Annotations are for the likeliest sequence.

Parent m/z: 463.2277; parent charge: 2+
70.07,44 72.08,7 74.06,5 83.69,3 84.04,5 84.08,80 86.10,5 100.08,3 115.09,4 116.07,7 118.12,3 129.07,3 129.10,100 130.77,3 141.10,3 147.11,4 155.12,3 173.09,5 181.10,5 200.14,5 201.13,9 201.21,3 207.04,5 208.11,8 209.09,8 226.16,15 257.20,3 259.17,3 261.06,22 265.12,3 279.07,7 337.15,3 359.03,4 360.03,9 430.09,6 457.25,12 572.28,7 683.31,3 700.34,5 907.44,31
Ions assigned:
116.07: y1 +P
173.09: y2 +G
457.25: y5 +GRA
572.28: y6 +D
700.34: y7 +Q
683.31: y7-NH3
208.11: b2-H2O
209.09: b2-NH3
337.15: b3-NH3
70.07: imm. P
84.04: imm. Q-NH3
Suggested sequence: QPQDGRAGP
Conf.: secure, 99%
Mods: none
Monoisotopic mass: 924.4413 Da
Error: -0.5 ppm
Cleavages seen: 5 of 8

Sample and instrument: The biological material was derived from Homo sapiens. Sample conditions: material: leukemic blasts; clinical group: acute myeloid leukemia; extract: MHC class I peptides. Proteolytic digestion was not part of the sample preparation. Data were collected on Q Exactive HF.